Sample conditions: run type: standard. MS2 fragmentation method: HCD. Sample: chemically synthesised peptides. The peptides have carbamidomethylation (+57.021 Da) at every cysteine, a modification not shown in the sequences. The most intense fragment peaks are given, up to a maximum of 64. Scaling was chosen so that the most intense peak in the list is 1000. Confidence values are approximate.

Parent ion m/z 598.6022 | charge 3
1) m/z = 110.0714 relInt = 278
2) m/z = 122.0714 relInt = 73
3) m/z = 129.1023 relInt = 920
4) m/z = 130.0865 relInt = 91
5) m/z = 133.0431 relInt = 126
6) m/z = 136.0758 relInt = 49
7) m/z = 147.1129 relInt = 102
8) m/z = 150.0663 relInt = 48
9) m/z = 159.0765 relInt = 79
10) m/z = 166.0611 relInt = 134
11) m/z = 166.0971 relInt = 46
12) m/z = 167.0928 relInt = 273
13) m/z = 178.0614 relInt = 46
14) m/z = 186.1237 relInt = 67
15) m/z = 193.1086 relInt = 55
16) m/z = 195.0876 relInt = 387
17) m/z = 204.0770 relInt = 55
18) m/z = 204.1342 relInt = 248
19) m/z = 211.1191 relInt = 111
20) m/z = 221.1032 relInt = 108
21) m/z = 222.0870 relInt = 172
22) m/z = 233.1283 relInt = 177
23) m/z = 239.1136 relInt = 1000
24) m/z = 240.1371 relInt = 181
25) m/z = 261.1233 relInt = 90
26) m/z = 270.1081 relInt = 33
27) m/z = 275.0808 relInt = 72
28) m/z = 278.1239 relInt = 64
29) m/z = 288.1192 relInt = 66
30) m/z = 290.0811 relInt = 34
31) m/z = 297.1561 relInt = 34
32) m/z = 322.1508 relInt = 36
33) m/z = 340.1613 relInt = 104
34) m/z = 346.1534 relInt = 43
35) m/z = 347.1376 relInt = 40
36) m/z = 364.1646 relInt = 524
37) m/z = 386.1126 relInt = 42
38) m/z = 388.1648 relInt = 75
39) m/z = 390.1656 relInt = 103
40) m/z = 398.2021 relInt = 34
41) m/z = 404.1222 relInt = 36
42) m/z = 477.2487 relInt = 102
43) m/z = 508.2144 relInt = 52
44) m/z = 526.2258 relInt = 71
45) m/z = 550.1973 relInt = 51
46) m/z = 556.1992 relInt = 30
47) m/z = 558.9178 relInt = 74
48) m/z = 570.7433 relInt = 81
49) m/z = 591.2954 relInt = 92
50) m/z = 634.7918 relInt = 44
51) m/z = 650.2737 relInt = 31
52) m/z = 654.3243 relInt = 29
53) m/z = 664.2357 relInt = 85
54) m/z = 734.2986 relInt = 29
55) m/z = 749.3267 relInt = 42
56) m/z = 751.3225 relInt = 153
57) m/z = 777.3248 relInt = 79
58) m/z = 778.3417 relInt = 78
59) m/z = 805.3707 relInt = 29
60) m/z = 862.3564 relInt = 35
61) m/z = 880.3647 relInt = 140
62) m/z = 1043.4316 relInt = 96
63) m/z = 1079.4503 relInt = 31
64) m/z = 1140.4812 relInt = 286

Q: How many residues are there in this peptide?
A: Peptide length = 15 residues.

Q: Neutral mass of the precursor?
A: 1792.785 Da; that is (m/z − 1.00728) times 3.

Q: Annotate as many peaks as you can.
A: 147.1129 (y1 +K), 204.1342 (y2 +G), 364.1646 (y3 +C), 477.2487 (y4 +I), 591.2954 (y5 +N), 751.3225 (y6 +C), 880.3647 (y7 +E), 1043.4316 (y8 +Y), 1140.4812 (y9 +P), 570.7433 (y9(2+)), 634.7918 (y10(2+) +K), 778.3417 (y13(2+) +TGE), 239.1136 (b2 +TH), 340.1613 (b3 +T), 526.2258 (b5 +GE), 654.3243 (b6 +K), 129.1023 (y1-H2O), 130.0865 (y1-NH3), 186.1237 (y2-H2O), 346.1534 (y3-H2O), 347.1376 (y3-NH3), 734.2986 (y6-NH3), 862.3564 (y7-H2O), 221.1032 (b2-H2O), 322.1508 (b3-H2O), 508.2144 (b5-H2O), 650.2737 (b11-H2O(2+)), 211.1191 (a2), 159.0765 (int. TG), 233.1283 (int. PY-CO), 261.1233 (int. PY), 270.1081 (int. TGE-H2O), 275.0808 (int. CN), 288.1192 (int. TGE), 290.0811 (int. EC), 386.1126 (int. ECN-H2O), 388.1648 (int. CNI), 390.1656 (int. PYE), 404.1222 (int. ECN), 550.1973 (int. PYEC), 664.2357 (int. PYECN), 777.3248 (int. PYECNI), 110.0714 (Imm-H), 133.0431 (Imm-C(cam)), 136.0758 (Imm-Y)

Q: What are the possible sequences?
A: THTGEKPYECNICGK
Assignment confidence: almost certain
Lower-ranked matches: none

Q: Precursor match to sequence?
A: Compared with the calculated m/z (598.6030), the error amounts to -1.4 ppm.

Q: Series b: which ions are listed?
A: b2, b3, b5 and b6.